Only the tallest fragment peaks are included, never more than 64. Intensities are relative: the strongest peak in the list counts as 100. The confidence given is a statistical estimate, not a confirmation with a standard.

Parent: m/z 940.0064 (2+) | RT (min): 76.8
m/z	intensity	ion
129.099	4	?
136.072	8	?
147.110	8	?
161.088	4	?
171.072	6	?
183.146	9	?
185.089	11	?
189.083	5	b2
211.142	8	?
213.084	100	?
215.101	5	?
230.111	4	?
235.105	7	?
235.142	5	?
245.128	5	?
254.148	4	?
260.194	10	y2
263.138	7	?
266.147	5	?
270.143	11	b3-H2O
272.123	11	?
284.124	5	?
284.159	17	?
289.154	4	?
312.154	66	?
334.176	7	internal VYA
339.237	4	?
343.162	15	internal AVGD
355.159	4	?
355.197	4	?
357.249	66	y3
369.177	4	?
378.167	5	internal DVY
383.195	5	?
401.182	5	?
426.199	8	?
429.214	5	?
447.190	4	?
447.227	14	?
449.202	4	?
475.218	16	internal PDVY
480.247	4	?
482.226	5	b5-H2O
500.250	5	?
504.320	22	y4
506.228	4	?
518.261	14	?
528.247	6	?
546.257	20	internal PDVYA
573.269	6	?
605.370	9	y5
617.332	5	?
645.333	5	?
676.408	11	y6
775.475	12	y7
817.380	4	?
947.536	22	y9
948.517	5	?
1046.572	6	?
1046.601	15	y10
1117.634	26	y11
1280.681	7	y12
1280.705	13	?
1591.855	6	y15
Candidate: TSVPDVYAVGDVATFPLK
Certainty: high, 99%
Modified residues: none
Theoretical neutral mass: 1877.9775 Da
Mass error: +11.0 ppm
Explained intensity: 40%
Backbone bonds with an ion: 12 of 17
Organism: Arabidopsis thaliana
Neutral mass: 1877.998 Da

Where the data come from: organism=Arabidopsis thaliana. Protein correlation profiling of native soluble leaf extracts from Arabidopsis to predict the composition of endogenous protein complexes. RuBisCO-depleted cytosol-enriched extracts from two biological replicates were separated by size exclusion and ion exchange chromatography, and each fraction was analysed by label-free LC-MS/MS; elution profiles were clustered to predict complexes. Leaf soluble proteins enriched by differential centrifugation, RuBisCO depleted, native SEC or mixed-bed IEX fractionation; fractions acetone precipitated, urea denatured, trypsin digested; label-free LC-MS/MS on TripleTOF 5600 (profiling) or Q Exactive (mutant SEC, CoIP). Protease used: trypsin.